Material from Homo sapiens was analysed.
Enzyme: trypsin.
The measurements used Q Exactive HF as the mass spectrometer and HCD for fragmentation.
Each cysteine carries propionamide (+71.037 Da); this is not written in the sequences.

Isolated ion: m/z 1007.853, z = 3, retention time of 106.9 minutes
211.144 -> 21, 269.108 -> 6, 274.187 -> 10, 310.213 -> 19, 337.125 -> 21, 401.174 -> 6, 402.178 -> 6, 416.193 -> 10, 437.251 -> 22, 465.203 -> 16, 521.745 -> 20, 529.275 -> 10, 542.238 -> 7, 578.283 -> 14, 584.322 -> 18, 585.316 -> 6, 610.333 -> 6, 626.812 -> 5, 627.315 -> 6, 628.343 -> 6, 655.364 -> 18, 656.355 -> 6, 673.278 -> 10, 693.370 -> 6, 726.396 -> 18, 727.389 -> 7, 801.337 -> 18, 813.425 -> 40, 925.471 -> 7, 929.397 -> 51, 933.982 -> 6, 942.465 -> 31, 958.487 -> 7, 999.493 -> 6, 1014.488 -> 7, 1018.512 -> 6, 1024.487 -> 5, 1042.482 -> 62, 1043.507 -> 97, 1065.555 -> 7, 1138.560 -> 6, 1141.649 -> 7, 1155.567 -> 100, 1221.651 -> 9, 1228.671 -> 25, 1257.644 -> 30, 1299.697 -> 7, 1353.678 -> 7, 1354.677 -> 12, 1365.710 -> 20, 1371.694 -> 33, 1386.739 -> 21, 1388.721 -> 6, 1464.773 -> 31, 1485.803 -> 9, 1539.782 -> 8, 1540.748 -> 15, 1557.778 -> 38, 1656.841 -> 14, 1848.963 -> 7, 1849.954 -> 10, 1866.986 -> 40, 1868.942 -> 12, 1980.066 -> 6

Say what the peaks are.
  274.187 y2 +VR
  437.251 y3 +Y
  584.322 y4 +F
  655.364 y5 +A
  726.396 y6 +A
  813.425 y7 +S
  942.465 y8 +E
  1043.507 y9 +T
  1257.644 y11 +TL
  1371.694 y12 +N
  1557.778 y13 +W
  1656.841 y14 +V
  1866.986 y16 +PI
  933.982 y16^2+
  1980.066 y17 +L
  269.108 b2 +HM
  542.238 b5 +VSS
  673.278 b6 +M
  801.337 b7 +Q
  401.174 b7^2+
  929.397 b8 +Q
  465.203 b8^2+
  1042.482 b9 +I
  521.745 b9^2+
  1155.567 b10 +L
  578.283 b10^2+
  626.812 b11^2+ +P
  1365.710 b12 +I
  1464.773 b13 +V
  1353.678 y12-H2O
  1354.677 y12-NH3
  1540.748 y13-NH3
  1848.963 y16-H2O
  1849.954 y16-NH3
  925.471 y16-NH3^2+
  1014.488 a9
  211.144 int. LP
  310.213 int. PIV
  402.178 int. WNT
  610.333 int. PIVWN
  627.315 b11^2+ isotope

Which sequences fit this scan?
HMVSSMQQILPIVWNTLTESAAFYVR - 0.99

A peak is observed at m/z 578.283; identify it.
You are looking at b10^2+ at m/z 578.283, which corresponds to the first 10 residues (HMVSSMQQIL), charge 2+.

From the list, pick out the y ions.
y2, y3, y4, y5, y6, y7, y8, y9, y11, y12, y13, y14, y16 and y17.